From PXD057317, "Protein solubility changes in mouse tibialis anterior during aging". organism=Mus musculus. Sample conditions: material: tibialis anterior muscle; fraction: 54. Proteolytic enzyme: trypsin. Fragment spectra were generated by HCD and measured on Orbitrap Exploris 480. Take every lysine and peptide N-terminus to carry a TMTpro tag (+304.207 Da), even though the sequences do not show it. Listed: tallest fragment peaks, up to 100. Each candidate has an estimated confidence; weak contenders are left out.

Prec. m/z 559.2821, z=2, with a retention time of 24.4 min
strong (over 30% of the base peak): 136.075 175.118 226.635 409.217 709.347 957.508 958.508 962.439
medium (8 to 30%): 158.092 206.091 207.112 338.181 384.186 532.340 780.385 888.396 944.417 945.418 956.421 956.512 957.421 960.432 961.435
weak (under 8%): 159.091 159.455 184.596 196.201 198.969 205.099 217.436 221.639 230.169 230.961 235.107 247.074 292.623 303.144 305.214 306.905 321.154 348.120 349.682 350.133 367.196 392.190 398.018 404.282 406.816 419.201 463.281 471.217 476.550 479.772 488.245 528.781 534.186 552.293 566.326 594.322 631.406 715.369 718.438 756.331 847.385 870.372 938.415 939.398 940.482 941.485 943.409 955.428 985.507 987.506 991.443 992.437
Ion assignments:
| m/z | ion |
|---|---|
| 175.12 | y1 |
| 338.18 | y2 |
| 409.22 | y3 |
| 756.33 | y6 |
| 463.28 | b2 |
| 594.32 | b3 |
| 709.35 | b4 |
| 780.39 | b5 |
| 158.09 | y1-NH3 |
| 321.15 | y2-NH3 |
| 392.19 | y3-NH3 |
| 566.33 | a3 |
| 348.12 | int. TMD |
| 350.13 | int. DAY |
| 136.08 | imm Y |
| 305.21 | cleaved tag |
Peptide call: GTMDAYR
Probability correct: 0.99
Runners-up: -
Mods: only the fixed ones
Calculated monoisotopic mass: 1116.5558 Da
Mass error: -5.5 ppm
Bond coverage: 6 of 6
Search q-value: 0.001
From protein: Putative mitochondrial transporter UCP3 (Ucp3, P56501)
Stretches of unproven order: none
Probable co-eluting peptide: VQVSPER, charge 2, m/z 559.83; its peaks: y4 488.25, b2 532.34, b3 631.41, y6 715.37, b4 718.44